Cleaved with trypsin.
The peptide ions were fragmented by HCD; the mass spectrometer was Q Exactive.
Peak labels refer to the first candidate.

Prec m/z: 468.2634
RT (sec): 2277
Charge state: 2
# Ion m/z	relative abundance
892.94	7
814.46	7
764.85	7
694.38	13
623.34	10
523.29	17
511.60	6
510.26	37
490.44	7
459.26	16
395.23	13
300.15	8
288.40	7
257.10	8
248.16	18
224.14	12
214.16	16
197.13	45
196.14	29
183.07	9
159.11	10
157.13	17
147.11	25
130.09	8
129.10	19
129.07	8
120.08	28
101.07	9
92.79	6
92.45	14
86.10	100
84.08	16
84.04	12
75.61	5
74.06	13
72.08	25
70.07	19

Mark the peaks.
y_1 +K = 147.11; y_2 +T = 248.16; y_3 +F = 395.23; y_4 +D = 510.26; y_5 +I = 623.34; y_6 +A = 694.38; y_1-H2O = 129.10; y_1-NH3 = 130.09; b_2-H2O = 224.14; b_5-H2O = 523.29; a_1 = 101.07; a_2 = 214.16; precursor-H2O^2 = 459.26; int AID = 300.15; immonium T = 74.06; immonium Q-NH3 = 84.04; immonium K-NH3 = 84.08; immonium L/I = 86.10; immonium F = 120.08

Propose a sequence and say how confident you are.
QLAIDFTK
Confidence in the match: secure, 99%

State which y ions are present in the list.
y1, y2, y3, y4, y5 and y6.

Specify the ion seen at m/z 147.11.
Assignment for m/z 147.11: y_1, i.e. the last residue (K), charge 1+.